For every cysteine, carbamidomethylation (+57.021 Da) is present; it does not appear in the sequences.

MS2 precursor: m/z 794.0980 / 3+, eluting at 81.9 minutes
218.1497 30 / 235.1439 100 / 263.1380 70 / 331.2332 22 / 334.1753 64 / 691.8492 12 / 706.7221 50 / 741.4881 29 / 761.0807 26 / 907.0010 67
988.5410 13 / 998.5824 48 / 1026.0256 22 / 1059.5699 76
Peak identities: 218.1497 is y_2, 235.1439 is a_2, 263.1380 is b_2, 331.2332 is y_3, 334.1753 is b_3, 691.8492 is b_12(2+), 706.7221 is y_19(3+), 741.4881 is y_7, 907.0010 is y_16(2+), 988.5410 is y_17(2+), 998.5824 is y_9, 1059.5699 is y_19(2+)
Matches:
#1 VYAAYHQAVNHKEQPTVILAK | 90%
Mods: none; Elemental formula: C109H170N30O30; Mass error: +0.9 ppm; Bond coverage: 8 of 20; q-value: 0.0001; Taxon: Pseudomonas putida; Neutral mass: 2379.272 Da; Order not fixed by the main ion series: V1-Y2, H6-K12, E13-Q14, P15-I18, A20-K21

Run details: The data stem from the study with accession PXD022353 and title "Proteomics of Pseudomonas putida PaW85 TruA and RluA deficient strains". Taxon: Pseudomonas putida KT2440. Sample conditions: strain: PaW85 (KT2440 isogenic); material: whole cells; genotype: truA deletion; medium: M9 glucose + casamino acids; time: mid-log phase. Protein digestion was performed with trypsin. Which instrument? LTQ Orbitrap XL.